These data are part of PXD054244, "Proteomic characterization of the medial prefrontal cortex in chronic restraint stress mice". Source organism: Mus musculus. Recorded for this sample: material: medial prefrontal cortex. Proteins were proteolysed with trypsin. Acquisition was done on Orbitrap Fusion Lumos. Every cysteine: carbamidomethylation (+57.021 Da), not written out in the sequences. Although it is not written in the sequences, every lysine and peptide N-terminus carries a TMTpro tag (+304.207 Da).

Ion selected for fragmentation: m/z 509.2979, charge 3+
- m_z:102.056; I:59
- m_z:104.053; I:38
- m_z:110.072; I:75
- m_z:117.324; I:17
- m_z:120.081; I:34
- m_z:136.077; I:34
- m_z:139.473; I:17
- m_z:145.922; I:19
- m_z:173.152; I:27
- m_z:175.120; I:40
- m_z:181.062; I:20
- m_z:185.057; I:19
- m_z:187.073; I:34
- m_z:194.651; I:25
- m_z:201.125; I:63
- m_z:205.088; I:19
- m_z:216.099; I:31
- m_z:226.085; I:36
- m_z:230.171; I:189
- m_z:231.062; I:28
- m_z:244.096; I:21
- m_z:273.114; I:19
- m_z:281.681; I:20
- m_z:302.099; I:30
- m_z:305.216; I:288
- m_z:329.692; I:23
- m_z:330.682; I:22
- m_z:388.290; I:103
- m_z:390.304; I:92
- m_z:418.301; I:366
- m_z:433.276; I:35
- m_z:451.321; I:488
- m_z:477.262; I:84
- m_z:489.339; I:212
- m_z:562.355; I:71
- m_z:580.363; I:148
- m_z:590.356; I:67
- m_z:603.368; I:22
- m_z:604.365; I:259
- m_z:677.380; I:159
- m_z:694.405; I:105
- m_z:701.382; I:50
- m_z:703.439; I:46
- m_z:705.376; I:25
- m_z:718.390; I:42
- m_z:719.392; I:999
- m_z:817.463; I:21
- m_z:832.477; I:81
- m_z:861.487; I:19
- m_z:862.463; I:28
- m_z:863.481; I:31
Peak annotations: 719.392 = b4, 451.321 = y1, 418.301 = b1, 305.216 = intact tag, 604.365 = b3, 489.339 = b2, 677.380 = y3-NH3, 580.363 = y2, 694.405 = y3, 390.304 = a1, 832.477 = b5, 562.355 = y2-H2O, 102.056 = imm. E, 701.382 = b4-H2O, 187.073 = int(AD), 302.099 = int(ADD), 231.062 = int(DD), 281.681 = y2-H2O++
Rank 1: LADDLNEK
Match confidence: 99%
Alternatives: n/a
Mods: only the fixed ones; Monoisotopic mass: 1524.8645 Da